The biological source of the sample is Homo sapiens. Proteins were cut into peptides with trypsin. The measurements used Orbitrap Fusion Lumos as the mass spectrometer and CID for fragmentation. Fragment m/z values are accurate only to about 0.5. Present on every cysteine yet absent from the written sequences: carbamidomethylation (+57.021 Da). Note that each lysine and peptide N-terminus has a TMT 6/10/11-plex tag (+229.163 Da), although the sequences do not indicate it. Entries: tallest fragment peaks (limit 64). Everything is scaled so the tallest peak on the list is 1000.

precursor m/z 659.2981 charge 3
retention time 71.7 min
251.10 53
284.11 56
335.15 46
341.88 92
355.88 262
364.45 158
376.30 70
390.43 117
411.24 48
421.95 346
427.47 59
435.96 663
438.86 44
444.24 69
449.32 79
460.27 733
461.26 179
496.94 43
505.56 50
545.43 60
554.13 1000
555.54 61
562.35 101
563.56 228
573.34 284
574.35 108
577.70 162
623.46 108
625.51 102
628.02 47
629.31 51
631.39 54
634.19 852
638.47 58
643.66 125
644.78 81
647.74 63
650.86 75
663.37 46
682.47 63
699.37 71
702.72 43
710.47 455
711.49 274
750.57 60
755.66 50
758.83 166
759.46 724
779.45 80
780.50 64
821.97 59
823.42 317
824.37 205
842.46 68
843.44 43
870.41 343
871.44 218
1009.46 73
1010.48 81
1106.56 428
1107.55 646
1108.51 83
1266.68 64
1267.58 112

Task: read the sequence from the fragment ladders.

Precursor neutral mass is 1974.872 Da (m/z 659.2981, charge state 3+).

y series, C-terminal end first, starting from the mass of water plus a proton (19.018):
y2 335.15: +316.13 = possibly C(+57.02) + R
y3 449.32: +114.17 = N
y4 562.35: +113.03 = L/I
y5 663.37: +101.02 = T
y6 823.42: +160.05 = C(+57.02)
y7 1009.46: +186.04 = W
y8 1106.56: +97.10 = P
y9 1266.68: +160.12 = C(+57.02)
From the final y ion to the whole peptide (MH+): 709.20 = residues not identified by this step

The b ions, taken from the N-terminus, build up from a proton (1.007):
b2 460.27: +459.26 = possibly D + D, or E + T, or M + V, after taking off the terminal +229.16
b3 573.34: +113.07 = L/I
b4 710.47: +137.13 = H
b5 870.41: +159.94 = C(+57.02)

Partial sequence: <gap 459.26>LHCPWCTLN<gap 316.13>. I and L are not distinguished.

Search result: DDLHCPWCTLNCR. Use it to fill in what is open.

Gap 459.26 -> [TMT6plex]-DD (459.217)
Gap 316.13 -> C[Carbamidomethyl]R (316.132)
Calculated mass 1974.870 Da; observed 1974.872 Da.

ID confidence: very high, 99%
Marked peaks:
- 335.15: y2
- 355.88: b4^2
- 435.96: b5^2
- 449.32: y3
- 460.27: b2
- 461.26: b2 M+1
- 554.13: y8^2
- 562.35: y4
- 573.34: b3
- 574.35: b3 M+1
- 577.70: b7^2
- 634.19: y9^2
- 663.37: y5
- 710.47: b4
- 711.49: b4 M+1
- 758.83: y11^2
- 823.42: y6
- 824.37: y6 M+1
- 842.46: a5
- 870.41: b5
- 871.44: b5 M+1
- 1009.46: y7
- 1106.56: y8
- 1266.68: y9